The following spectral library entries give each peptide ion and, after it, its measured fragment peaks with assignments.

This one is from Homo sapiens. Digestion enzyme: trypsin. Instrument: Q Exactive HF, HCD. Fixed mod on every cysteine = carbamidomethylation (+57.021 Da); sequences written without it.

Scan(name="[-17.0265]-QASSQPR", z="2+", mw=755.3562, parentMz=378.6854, mz_array=[101.071, 102.055, 110.071, 112.087, 113.071, 115.087, 116.071, 120.081, 127.051, 129.066, 129.103, 130.050, 130.087, 136.075, 143.082, 147.076, 147.113, 155.082, 157.061, 157.109, 158.093, 159.077, 167.082, 173.092, 175.072, 175.119, 183.077, 189.087, 195.076, 197.128, 199.181, 201.086, 204.134, 205.098, 207.112, 213.087, 215.048, 215.114, 216.097, 217.083, 229.130, 231.607, 232.076, 232.140, 234.643, 241.083, 243.090, 244.167, 246.156, 248.159, 249.134, 254.120, 255.147, 267.110, 268.140, 269.639, 270.108, 271.149, 272.171, 280.959, 286.152, 288.155, 303.293, 304.160, 307.145, 315.177, 341.154, 344.172, 346.168, 354.680, 358.082, 362.182, 363.687, 366.194, 369.153, 369.660, 375.200, 383.202, 400.231, 414.211, 420.227, 428.225, 467.225, 475.747, 486.227, 487.260, 495.240, 496.250, 499.267, 504.240, 508.217, 513.272, 514.266, 531.276, 540.240, 557.269, 574.297, 575.284, 618.268, 644.370], intensity_array=[849, 2103, 2210, 1414, 341, 1191, 892, 850, 496, 1572, 2644, 510, 827, 1633, 369, 333, 1770, 1105, 353, 516, 2160, 396, 299, 603, 423, 9999, 708, 416, 557, 353, 874, 437, 505, 621, 334, 336, 390, 1262, 355, 479, 351, 306, 528, 323, 533, 540, 363, 314, 718, 403, 496, 341, 267, 299, 1018, 311, 421, 433, 3618, 267, 290, 388, 928, 749, 313, 1878, 265, 766, 318, 415, 283, 1846, 995, 289, 492, 570, 570, 330, 1039, 290, 385, 433, 1023, 511, 353, 924, 336, 321, 479, 521, 372, 281, 831, 575, 502, 597, 691, 376, 427, 465], ion=["immonium Q", "", "", "immonium R-NH3", "", "", "", "", "", "", "", "", "", "", "", "", "", "a2", "", "y1-H2O", "y1-NH3", "", "", "", "", "y1", "b2", "", "", "", "", "", "", "", "", "", "", "", "", "", "", "", "", "", "", "", "", "", "", "", "", "", "y2-NH3", "", "", "", "b3", "", "y2", "", "", "", "", "", "", "", "", "", "", "", "", "", "", "", "", "", "", "y3-NH3", "y3", "", "", "", "", "", "", "y4", "", "", "", "", "", "", "", "", "", "y5-NH3", "y5", "", "", ""])
Confidence: very strong, 98%

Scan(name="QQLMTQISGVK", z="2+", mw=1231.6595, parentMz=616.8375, mz_array=[101.071, 102.055, 104.053, 106.049, 110.072, 120.081, 129.066, 129.102, 130.087, 133.043, 136.076, 143.118, 146.092, 147.113, 169.133, 171.077, 171.113, 173.128, 175.087, 175.119, 178.134, 183.113, 186.086, 188.103, 199.071, 199.180, 200.103, 200.139, 201.124, 211.120, 212.103, 215.139, 216.098, 216.237, 216.272, 217.287, 217.309, 226.155, 235.107, 239.114, 240.097, 242.149, 244.093, 244.166, 246.155, 246.182, 249.159, 257.124, 260.197, 263.103, 267.114, 268.165, 272.172, 277.157, 285.154, 288.203, 294.183, 303.205, 303.277, 325.187, 331.124, 339.205, 348.190, 352.199, 353.182, 357.251, 390.235, 394.140, 395.144, 396.141, 487.250, 503.320, 513.315, 574.277, 576.286, 588.297, 599.320, 607.830, 631.378, 645.354, 673.351, 674.357, 712.336, 732.426, 758.397, 759.401, 760.391, 803.460, 836.408, 837.414, 838.415, 845.435, 846.431, 863.466, 947.476, 968.455, 969.466, 976.547, 1032.566, 1061.535], intensity_array=[3503, 1103, 4226, 992, 5971, 5722, 2802, 8979, 3840, 990, 5439, 5234, 2044, 6948, 1105, 1335, 5126, 5336, 989, 4694, 1124, 1245, 827, 1817, 864, 931, 1049, 1813, 3025, 1385, 1483, 1199, 2680, 924, 2398, 2047, 1411, 1178, 9999, 2824, 4863, 868, 1516, 8539, 1211, 980, 892, 1589, 1200, 7343, 1606, 1027, 1468, 849, 862, 924, 1219, 1759, 1078, 1577, 845, 1152, 1109, 1244, 4560, 1712, 2788, 1042, 1365, 1069, 923, 1282, 5244, 2372, 1526, 1611, 1221, 6406, 1787, 1498, 2191, 2534, 1240, 5922, 868, 2514, 908, 1199, 1828, 1959, 2237, 2250, 3059, 4240, 1732, 905, 2966, 4069, 3015, 2834], ion=["a1", "", "immonium M", "", "", "", "", "y1-H2O", "y1-NH3", "", "", "", "", "y1", "", "", "", "", "", "", "", "", "", "", "", "", "", "", "", "", "", "", "", "", "", "", "", "", "", "b2-H2O", "b2-NH3", "", "", "", "", "y2", "", "b2", "", "", "", "", "", "", "", "", "", "y3", "", "", "", "", "", "b3-H2O", "b3-NH3", "", "y4", "", "", "", "", "y5", "", "", "", "", "", "precursor-H2O^2", "y6", "", "", "", "", "y7", "", "", "", "", "", "", "", "", "", "y8", "", "", "", "y9", "", ""])
Confidence: very strong, 99%

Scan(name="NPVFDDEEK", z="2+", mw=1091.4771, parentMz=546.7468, mz_array=[101.071, 102.056, 110.072, 113.071, 120.081, 129.066, 129.102, 130.086, 131.082, 133.061, 136.076, 147.113, 159.076, 167.081, 169.096, 169.134, 171.113, 173.092, 173.129, 175.119, 184.060, 184.108, 186.088, 191.118, 195.075, 197.128, 199.072, 199.108, 201.087, 201.123, 212.103, 215.084, 215.139, 216.524, 217.082, 217.285, 217.307, 219.113, 223.107, 241.082, 243.080, 243.134, 251.102, 252.134, 258.145, 259.093, 260.106, 261.659, 272.171, 276.156, 288.203, 294.145, 300.134, 303.263, 305.182, 318.147, 326.187, 328.128, 346.139, 348.155, 354.182, 360.710, 361.212, 371.136, 385.255, 416.234, 416.731, 417.177, 489.728, 494.720, 506.239, 508.274, 520.225, 522.315, 523.320, 529.287, 529.720, 537.767, 571.319, 615.820, 621.266, 623.365, 635.251, 652.334, 659.335, 684.402, 703.406, 720.414, 721.419, 740.864, 749.360, 782.316, 821.460, 878.487, 881.388, 891.417, 892.427, 949.473, 979.470, 1015.541], intensity_array=[5043, 1680, 5029, 829, 9999, 727, 3698, 1465, 1924, 998, 8310, 2274, 1538, 2076, 564, 1283, 1005, 810, 1919, 5917, 787, 597, 592, 1039, 884, 858, 562, 854, 5117, 1559, 731, 775, 2478, 1384, 580, 837, 1489, 838, 2307, 710, 1615, 1274, 657, 610, 740, 541, 760, 660, 942, 1033, 3115, 1306, 1954, 750, 731, 1042, 736, 2043, 5317, 547, 1616, 1191, 2201, 2461, 6122, 990, 1117, 1047, 650, 654, 955, 847, 1369, 1540, 1634, 529, 1608, 716, 2578, 762, 1053, 750, 1844, 834, 1896, 1650, 659, 4025, 6015, 772, 630, 3401, 702, 1644, 1534, 590, 747, 644, 1054, 709], ion=["", "immonium E", "", "", "immonium F", "", "y1-H2O", "y1-NH3", "", "", "", "y1", "", "", "", "", "", "", "", "", "", "a2", "", "", "b2-NH3", "", "", "", "", "", "b2", "", "", "", "", "", "", "", "", "", "", "", "", "", "y2-H2O", "", "", "", "", "y2", "", "b3-NH3", "", "", "", "", "", "", "", "", "", "", "", "", "", "", "", "", "y8^2", "", "", "", "y4", "", "", "", "", "", "", "", "", "", "y5", "", "", "", "", "", "", "", "", "y6", "", "", "y7", "", "", "", "", ""])
Confidence: very strong, 99%

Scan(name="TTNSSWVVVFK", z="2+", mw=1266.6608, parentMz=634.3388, mz_array=[101.071, 102.055, 104.053, 110.072, 112.076, 115.087, 116.071, 120.081, 129.066, 129.102, 130.065, 130.086, 136.076, 141.065, 141.103, 143.082, 143.118, 145.602, 147.113, 157.097, 157.134, 159.076, 159.092, 169.097, 171.113, 173.092, 173.128, 174.086, 175.105, 175.120, 183.148, 185.092, 185.164, 186.087, 187.071, 187.144, 197.128, 198.088, 199.181, 200.140, 201.124, 202.082, 203.102, 203.122, 215.139, 216.098, 223.154, 226.119, 228.135, 231.116, 233.165, 235.108, 237.122, 242.149, 243.132, 246.156, 251.150, 257.160, 258.144, 261.090, 272.171, 274.119, 274.186, 276.169, 288.202, 294.180, 299.134, 303.289, 310.151, 338.145, 351.204, 373.191, 385.222, 393.249, 442.215, 451.232, 472.251, 492.316, 534.792, 559.289, 574.264, 586.326, 587.332, 591.386, 649.311, 690.367, 748.436, 752.390, 755.368, 772.384, 777.460, 786.368, 818.431, 845.403, 864.502, 931.522, 951.526, 967.477, 1048.555, 1065.572], intensity_array=[1451, 1233, 774, 4672, 676, 790, 506, 9999, 545, 4318, 754, 7187, 3491, 523, 559, 684, 682, 426, 3654, 2292, 560, 1027, 2519, 739, 428, 490, 1522, 456, 4809, 1362, 418, 1883, 612, 693, 511, 1664, 735, 486, 540, 852, 1538, 1233, 3635, 1207, 1075, 1000, 712, 572, 568, 444, 719, 489, 504, 420, 466, 495, 721, 464, 577, 459, 1172, 716, 429, 605, 454, 3733, 643, 1666, 716, 2108, 565, 679, 581, 2347, 603, 561, 1116, 2204, 958, 776, 936, 835, 939, 1446, 511, 482, 864, 503, 497, 443, 1671, 472, 1407, 640, 2113, 2290, 2350, 480, 809, 3806], ion=["", "", "", "", "", "", "", "immonium F", "", "y1-H2O", "", "y1-NH3", "", "", "", "", "", "", "y1", "", "", "", "immonium W", "", "", "", "", "internal NS-CO", "a2", "", "", "b2-H2O", "", "", "", "", "", "internal TN-H2O", "", "", "", "internal NS", "b2", "", "", "internal TN", "", "", "", "", "", "", "", "", "", "", "", "", "", "", "", "internal SW", "", "y2-H2O", "", "y2", "b3-H2O", "", "", "", "", "", "internal WVV", "y3", "", "", "internal SWVV", "y4", "", "", "", "", "", "y5", "", "", "", "", "", "", "y6", "", "", "", "y7", "", "y8", "", "y9-NH3", "y9"])
Confidence: very strong, 99%